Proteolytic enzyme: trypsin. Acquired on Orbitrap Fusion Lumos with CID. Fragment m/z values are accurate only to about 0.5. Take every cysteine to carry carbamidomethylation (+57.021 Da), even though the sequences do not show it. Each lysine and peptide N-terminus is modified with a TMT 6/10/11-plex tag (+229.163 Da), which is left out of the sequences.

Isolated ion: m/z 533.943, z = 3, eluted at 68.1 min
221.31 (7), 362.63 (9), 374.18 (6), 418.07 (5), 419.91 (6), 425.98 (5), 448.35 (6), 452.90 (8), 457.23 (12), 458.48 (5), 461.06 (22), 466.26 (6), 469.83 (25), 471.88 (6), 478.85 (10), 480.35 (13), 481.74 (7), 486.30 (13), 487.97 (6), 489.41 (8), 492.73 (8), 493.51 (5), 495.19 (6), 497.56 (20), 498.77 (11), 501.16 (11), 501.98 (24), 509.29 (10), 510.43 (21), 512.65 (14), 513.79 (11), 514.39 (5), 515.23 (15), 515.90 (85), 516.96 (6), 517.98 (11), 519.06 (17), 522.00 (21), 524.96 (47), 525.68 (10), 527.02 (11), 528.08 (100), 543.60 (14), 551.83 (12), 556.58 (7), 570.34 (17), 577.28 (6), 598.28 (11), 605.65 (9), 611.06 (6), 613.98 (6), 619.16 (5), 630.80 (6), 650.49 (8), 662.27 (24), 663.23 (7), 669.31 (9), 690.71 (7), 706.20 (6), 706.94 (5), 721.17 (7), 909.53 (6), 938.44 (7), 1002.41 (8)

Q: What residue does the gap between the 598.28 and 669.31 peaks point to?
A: It works out to 71.03, which fits alanine (A) (residue mass 71.04).

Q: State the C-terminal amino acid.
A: R, arginine.

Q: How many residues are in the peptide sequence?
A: 14 residues in total.

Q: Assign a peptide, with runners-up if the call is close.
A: NNGFPTAAHSGAAR
Probability: 99%

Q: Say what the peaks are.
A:
ion	m/z
precursor-H2O³⁺	528.08
y10²⁺	469.83
b8²⁺	501.98
b4	662.27
y5	461.06
b9²⁺	570.34
b3	515.23
y11²⁺	543.60
b7-H2O²⁺	457.23
y6	598.28
y7	669.31
b8-H2O²⁺	492.73
b8	1002.41
y10	938.44
b4 isotope	663.23
b10²⁺	613.98
y4	374.18
b7²⁺	466.26

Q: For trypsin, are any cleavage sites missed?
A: No, none.

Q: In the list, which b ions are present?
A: b3, b4, b7, b8, b9 and b10.

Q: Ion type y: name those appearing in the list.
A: y4, y5, y6, y7, y10 and y11.